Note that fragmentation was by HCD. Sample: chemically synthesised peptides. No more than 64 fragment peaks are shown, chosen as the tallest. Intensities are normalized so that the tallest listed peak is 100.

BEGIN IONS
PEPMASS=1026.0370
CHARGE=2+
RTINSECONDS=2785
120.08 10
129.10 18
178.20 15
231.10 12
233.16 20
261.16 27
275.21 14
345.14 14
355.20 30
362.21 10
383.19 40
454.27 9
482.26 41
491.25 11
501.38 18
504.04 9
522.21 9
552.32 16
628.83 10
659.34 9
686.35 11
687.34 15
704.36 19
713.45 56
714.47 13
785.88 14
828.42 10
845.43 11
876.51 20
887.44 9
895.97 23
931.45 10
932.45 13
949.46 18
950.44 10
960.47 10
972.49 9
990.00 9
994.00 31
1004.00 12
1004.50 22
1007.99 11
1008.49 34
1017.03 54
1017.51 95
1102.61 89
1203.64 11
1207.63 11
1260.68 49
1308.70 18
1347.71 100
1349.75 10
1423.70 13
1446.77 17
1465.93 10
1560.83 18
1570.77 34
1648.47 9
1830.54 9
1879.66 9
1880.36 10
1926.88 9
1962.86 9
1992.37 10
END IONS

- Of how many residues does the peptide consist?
  Residues: 18.

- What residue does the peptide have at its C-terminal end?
  Lysine, symbol K.

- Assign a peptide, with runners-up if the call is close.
  FLTENVSGTPEYPDLLKK, 0.99

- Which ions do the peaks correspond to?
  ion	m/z
y12+	1347.71
precursor-NH3++	1017.51
y9+	1102.61
y6+	713.45
precursor-H2O++	1017.03
y11+	1260.68
b2+	261.16
y16++	895.97
y7+	876.51
a2+	233.16
b6+	704.36
y4+	501.38
y1-H2O+	129.10
b9+	949.46
y14+	1560.83
y13+	1446.77
b6-NH3+	687.34
int TEN	345.14
y2+	275.21
b9-NH3+	932.45
int TE	231.10
b4+	491.25
y10+	1203.64
y15++	845.43
b6-H2O+	686.35
b3+	362.21
b9-H2O+	931.45
imm F	120.08
y16-NH3++	887.44

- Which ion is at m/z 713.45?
  At m/z 713.45: y6+, corresponding to the last 6 residues (PDLLKK), charge 1+.

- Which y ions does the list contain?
  y2, y4, y6, y7, y9, y10, y11, y12, y13, y14, y15 and y16.

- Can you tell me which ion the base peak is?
  m/z 1347.71 is labelled y12+, which refers to the last 12 residues (SGTPEYPDLLKK), charge 1+.